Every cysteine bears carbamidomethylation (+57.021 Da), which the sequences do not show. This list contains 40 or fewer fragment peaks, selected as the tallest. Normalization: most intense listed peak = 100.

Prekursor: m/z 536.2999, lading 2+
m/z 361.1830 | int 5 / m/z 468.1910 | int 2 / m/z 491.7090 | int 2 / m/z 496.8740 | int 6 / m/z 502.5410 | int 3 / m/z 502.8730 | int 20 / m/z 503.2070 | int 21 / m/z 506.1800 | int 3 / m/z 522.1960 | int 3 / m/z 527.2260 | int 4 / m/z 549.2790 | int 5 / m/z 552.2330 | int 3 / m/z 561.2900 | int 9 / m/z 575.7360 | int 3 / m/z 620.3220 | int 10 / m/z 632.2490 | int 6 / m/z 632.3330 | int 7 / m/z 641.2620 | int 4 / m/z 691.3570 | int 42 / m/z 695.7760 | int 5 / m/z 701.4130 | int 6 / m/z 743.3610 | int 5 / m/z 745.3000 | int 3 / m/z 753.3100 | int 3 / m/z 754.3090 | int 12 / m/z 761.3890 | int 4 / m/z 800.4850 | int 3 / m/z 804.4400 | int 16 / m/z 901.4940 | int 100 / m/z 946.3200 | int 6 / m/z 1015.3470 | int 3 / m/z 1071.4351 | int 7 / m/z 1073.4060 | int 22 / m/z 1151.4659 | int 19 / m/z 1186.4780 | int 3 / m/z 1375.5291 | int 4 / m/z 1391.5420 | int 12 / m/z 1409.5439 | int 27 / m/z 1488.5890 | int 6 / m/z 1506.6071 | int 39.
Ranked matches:
1. GIPLAATSVDK (99%)
Calculated mass: 1070.5972 Da; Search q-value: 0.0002; Measured neutral mass: 1070.585 Da; Stretches of unproven order: G1-I2, T7-K11
Marked peaks:
m/z 361.1830 | int 5 | id ? / m/z 468.1910 | int 2 | id ? / m/z 491.7090 | int 2 | id ? / m/z 496.8740 | int 6 | id ? / m/z 502.5410 | int 3 | id ? / m/z 502.8730 | int 20 | id ? / m/z 503.2070 | int 21 | id ? / m/z 506.1800 | int 3 | id ? / m/z 522.1960 | int 3 | id ? / m/z 527.2260 | int 4 | id ? / m/z 549.2790 | int 5 | id y5+ / m/z 552.2330 | int 3 | id ? / m/z 561.2900 | int 9 | id ? / m/z 575.7360 | int 3 | id ? / m/z 620.3220 | int 10 | id y6+ / m/z 632.2490 | int 6 | id ? / m/z 632.3330 | int 7 | id ? / m/z 641.2620 | int 4 | id ? / m/z 691.3570 | int 42 | id y7+ / m/z 695.7760 | int 5 | id ? / m/z 701.4130 | int 6 | id ? / m/z 743.3610 | int 5 | id ? / m/z 745.3000 | int 3 | id ? / m/z 753.3100 | int 3 | id ? / m/z 754.3090 | int 12 | id ? / m/z 761.3890 | int 4 | id ? / m/z 800.4850 | int 3 | id ? / m/z 804.4400 | int 16 | id y8+ / m/z 901.4940 | int 100 | id y9+ / m/z 946.3200 | int 6 | id ? / m/z 1015.3470 | int 3 | id ? / m/z 1071.4351 | int 7 | id ? / m/z 1073.4060 | int 22 | id ? / m/z 1151.4659 | int 19 | id ? / m/z 1186.4780 | int 3 | id ? / m/z 1375.5291 | int 4 | id ? / m/z 1391.5420 | int 12 | id ? / m/z 1409.5439 | int 27 | id ? / m/z 1488.5890 | int 6 | id ? / m/z 1506.6071 | int 39 | id ?.

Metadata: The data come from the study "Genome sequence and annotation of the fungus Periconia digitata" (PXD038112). The analysed material came from Periconia digitata. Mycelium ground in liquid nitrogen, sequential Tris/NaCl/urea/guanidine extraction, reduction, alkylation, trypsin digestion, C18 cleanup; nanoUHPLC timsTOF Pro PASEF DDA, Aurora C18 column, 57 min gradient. The sample: strain: Y3 (CNCM I-4278); material: mycelium. Protease used: trypsin. Spectra were acquired on timsTOF Pro.